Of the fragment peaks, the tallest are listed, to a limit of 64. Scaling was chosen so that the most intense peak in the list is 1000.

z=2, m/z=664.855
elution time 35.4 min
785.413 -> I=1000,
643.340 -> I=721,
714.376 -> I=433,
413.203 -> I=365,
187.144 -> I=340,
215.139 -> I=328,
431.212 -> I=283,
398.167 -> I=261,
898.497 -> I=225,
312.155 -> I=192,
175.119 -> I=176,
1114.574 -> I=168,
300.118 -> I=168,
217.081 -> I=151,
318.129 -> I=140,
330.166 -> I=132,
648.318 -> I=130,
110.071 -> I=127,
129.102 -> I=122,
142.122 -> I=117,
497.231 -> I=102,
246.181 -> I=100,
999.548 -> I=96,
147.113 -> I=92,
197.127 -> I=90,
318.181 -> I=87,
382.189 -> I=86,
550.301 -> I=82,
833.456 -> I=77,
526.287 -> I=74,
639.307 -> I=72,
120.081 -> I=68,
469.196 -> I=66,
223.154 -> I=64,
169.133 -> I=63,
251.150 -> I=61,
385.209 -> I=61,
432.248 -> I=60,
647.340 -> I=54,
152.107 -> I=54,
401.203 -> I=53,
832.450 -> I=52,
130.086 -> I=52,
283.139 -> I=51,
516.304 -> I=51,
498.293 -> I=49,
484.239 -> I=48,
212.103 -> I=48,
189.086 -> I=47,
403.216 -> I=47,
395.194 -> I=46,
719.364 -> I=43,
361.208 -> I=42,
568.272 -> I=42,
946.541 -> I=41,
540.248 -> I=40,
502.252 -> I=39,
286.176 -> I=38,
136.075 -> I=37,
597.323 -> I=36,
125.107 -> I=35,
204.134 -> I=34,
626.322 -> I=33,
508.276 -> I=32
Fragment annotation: 147.113: y(1) +K, 246.181: y(2) +V, 361.208: y(3) +D, 432.248: y(4) +A, 643.340: y(6) +PN, 714.376: y(7) +A, 785.413: y(8) +A, 898.497: y(9) +I, 999.548: y(10) +T, 1114.574: y(11) +D, 215.139: b(2) +LT, 330.166: b(3) +D, 431.212: b(4) +T, 129.102: y(1)-H2O, 130.086: y(1)-NH3, 197.127: b(2)-H2O, 312.155: b(3)-H2O, 413.203: b(4)-H2O, 526.287: b(5)-H2O, 597.323: b(6)-H2O, 187.144: a(2), 403.216: a(4), 189.086: internal TD-CO, 212.103: internal PN, 217.081: internal TD, 283.139: internal APN, 286.176: internal TIA, 300.118: internal TDT-H2O, 318.129: internal TDT, 398.167: internal PNAD, 401.203: internal DTIA
Match: LTDTIAAPNADVK
Conf.: 99%
Alternatives: n/a
Explained intensity: 73%
Backbone bonds with an ion: 10 of 12
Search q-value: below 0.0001
Neutral mass: 1327.695 Da

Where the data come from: Sample origin: Maribacter sp. MAR_2009_72. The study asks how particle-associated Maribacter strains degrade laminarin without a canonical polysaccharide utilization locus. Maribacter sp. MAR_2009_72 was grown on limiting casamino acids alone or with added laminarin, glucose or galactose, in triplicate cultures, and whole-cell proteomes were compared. Experimental condition: strain: MAR_2009_72 (DSM 29384); material: cells; medium: HaHa_100V with 0.3 g/L casamino acids; treatment: galactose; dose: 2 g/L; time: harvest at OD600 0.25. The sample was digested using trypsin. The instrument in this experiment was Q Exactive HF; ions were fragmented by HCD.